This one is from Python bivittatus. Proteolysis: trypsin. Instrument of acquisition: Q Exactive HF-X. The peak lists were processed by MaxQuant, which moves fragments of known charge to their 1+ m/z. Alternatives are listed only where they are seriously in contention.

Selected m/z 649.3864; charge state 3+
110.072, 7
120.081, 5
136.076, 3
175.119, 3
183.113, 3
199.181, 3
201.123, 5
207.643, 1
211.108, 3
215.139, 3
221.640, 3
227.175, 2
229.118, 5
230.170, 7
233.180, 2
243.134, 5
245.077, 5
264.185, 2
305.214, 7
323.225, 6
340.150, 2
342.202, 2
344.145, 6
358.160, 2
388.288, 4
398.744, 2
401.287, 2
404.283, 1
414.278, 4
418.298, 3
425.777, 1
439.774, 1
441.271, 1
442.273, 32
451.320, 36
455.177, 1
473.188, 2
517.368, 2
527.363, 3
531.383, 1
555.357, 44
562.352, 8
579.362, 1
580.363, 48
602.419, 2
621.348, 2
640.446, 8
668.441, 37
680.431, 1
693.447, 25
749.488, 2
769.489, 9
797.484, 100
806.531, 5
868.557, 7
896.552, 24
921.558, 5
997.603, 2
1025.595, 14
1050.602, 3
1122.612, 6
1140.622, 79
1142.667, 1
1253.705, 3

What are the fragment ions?
y1 = 451.320 | y2 = 580.363 | y3 = 693.447 | y4 = 806.531 | y5 = 921.558 | y6 = 1050.602 | b1 = 442.273 | b1²⁺ = 221.640 | b2 = 555.357 | b3 = 668.441 | b4 = 797.484 | b5 = 896.552 | b6 = 1025.595 | b7 = 1140.622 | b8 = 1253.705 | y2-H2O = 562.352 | b5-H2O²⁺ = 439.774 | b7-H2O = 1122.612 | a1 = 414.278 | a2 = 527.363 | a3 = 640.446 | a4 = 769.489 | a5 = 868.557 | a6 = 997.603 | internal-LL-CO = 199.181 | internal-EV-CO = 201.123 | internal-EV-H2O = 211.108 | internal-LE-CO = 215.139 | internal-LL = 227.175 | internal-EV = 229.118 | internal-LE = 243.134 | internal-ED = 245.077 | internal-EVE-H2O = 340.150 | internal-LEV = 342.202 | internal-VED = 344.145 | internal-EVE = 358.160 | internal-EVED = 473.188 | Imm-H = 110.072 | intact tag = 305.214

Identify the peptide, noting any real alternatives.
(tmtpro)-HLLEVEDLLQ(deam)K(tmtpro), near certain

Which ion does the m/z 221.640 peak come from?
It is b1²⁺ at m/z 221.640: the first residue (H), charge 2+.

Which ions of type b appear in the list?
b1, b2, b3, b4, b5, b6, b7 and b8.